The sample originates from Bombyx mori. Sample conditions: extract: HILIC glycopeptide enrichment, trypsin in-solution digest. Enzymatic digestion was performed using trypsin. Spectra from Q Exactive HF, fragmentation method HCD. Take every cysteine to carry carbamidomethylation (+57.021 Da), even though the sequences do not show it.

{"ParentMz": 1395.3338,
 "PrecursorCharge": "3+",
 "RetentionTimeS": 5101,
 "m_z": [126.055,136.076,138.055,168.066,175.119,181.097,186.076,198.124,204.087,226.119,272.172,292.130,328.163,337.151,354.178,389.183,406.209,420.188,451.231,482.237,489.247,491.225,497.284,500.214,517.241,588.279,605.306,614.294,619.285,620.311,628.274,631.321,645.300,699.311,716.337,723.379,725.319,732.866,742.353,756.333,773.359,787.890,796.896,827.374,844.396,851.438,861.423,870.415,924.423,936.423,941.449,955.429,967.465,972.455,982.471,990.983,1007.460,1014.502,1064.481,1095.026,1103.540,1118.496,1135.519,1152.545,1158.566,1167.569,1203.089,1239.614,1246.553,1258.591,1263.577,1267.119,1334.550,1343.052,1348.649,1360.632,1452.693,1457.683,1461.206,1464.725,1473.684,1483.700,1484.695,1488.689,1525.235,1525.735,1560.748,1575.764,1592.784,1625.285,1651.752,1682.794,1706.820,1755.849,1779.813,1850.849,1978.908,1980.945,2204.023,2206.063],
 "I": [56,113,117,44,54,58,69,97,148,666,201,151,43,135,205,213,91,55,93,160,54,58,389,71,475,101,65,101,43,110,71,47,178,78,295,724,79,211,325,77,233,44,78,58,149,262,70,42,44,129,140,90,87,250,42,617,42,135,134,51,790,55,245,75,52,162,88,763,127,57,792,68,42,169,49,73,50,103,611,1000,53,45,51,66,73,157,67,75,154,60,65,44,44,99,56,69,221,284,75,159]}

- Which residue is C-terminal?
  Arginine, i.e. R.

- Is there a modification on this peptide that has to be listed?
  No, none.

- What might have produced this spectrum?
  YQPQQQYQAQPQYQAQPQPQYQPQPQYQPEPQPR, 99%

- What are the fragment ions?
    1464.725 y12
  1263.577 b10
  1103.540 y18²⁺
  1239.614 y10
  723.379 y6
  226.119 internal QP
  990.983 y16²⁺
  1461.206 y24²⁺
  517.241 b4
  497.284 y4
  742.353 internal PQPQYQ
  716.337 internal PQYQAQ
  1980.945 y16
  851.438 y7
  1135.519 b9
  773.359 b6
  1978.908 b16
  389.183 b3
  732.866 y12²⁺
  354.178 internal QPQ
  272.172 y2
  645.300 b5
  1167.569 y19²⁺
  482.237 internal QPQQ
  2206.063 y18
  1525.735 y25²⁺ isotope
  1592.784 y13
  292.130 b2
  1014.502 y8
  1064.481 b8
  936.423 b7
  1246.553 b10-NH3
  136.076 imm. Y
  620.311 y10²⁺
  614.294 internal PQPQY
  588.279 internal PQYQA
  1755.849 y14
  198.124 internal QP-CO
  451.231 internal QPQP
  1203.089 y20²⁺
  796.896 y13²⁺
  756.333 b6-NH3
  1575.764 y13-NH3
  2204.023 b18
  1360.632 b11
  1525.235 y25²⁺
  628.274 b5-NH3
  500.214 b4-NH3
  1850.849 b15
  1267.119 y21²⁺
  1560.748 y26²⁺
  1488.689 b12
  1651.752 b13
  491.225 internal QYQA
  1779.813 b14
  1118.496 b9-NH3
  420.188 internal QQY
  489.247 a4
  175.119 y1
  1158.566 y19-H2O²⁺
  1095.026 y18-NH3²⁺
  1452.693 y24-NH3²⁺
  1348.649 y22²⁺
  787.890 y13-H2O²⁺
  328.163 internal QAQ
  982.471 y16-NH3²⁺

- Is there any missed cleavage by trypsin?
  It has none.

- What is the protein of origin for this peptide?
  Putative cuticle protein (BmorCPR10, C0H6K1), residues 176 to 209.

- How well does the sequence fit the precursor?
  Referenced to the computed m/z of 1395.3264, the error is +5.3 ppm.